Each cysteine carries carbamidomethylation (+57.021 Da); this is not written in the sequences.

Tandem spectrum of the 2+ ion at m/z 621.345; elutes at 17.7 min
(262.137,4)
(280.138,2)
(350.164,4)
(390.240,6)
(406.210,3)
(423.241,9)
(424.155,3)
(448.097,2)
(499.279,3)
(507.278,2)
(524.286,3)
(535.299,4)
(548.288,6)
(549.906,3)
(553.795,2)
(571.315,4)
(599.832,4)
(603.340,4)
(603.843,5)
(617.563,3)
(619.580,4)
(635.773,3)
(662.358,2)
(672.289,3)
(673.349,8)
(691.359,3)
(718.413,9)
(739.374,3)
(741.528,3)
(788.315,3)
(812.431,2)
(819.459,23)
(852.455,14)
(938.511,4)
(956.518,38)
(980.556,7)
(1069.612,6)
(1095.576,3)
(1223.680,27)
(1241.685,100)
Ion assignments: 262.137 y2, 390.240 y3, 423.241 b4, 524.286 b5, 535.299 y9(2+), 548.288 b10(2+), 718.413 y6, 739.374 b7, 819.459 y7, 852.455 b8, 938.511 y8-18, 956.518 y8, 980.556 b9, 1069.612 y9, 1095.576 b10, 1241.685 parent
Likeliest peptide: TAIHTSQIKDK (high, 99%)
Modified residues: none
Elemental formula: C53H92N16O18
Theoretical neutral mass: 1240.6776 Da
Backbone bonds with an ion: 8 of 10
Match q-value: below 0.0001
Source protein: Insulinase family protein (D1632_00705, A0A3M7LG34)
Precursor neutral mass: 1240.675 Da
Order not fixed by the main ion series: T1-A2, S6-Q7

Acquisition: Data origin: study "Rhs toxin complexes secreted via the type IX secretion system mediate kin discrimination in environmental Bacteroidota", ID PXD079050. Sampled organism(s): Chryseobacterium nematophagum. Conditions of this sample: material: culture supernatant (secreted proteins); genotype: wild type; time: overnight culture; extract: TCA precipitation. Peptides were generated by digestion with trypsin. Analysis was carried out on timsTOF HT.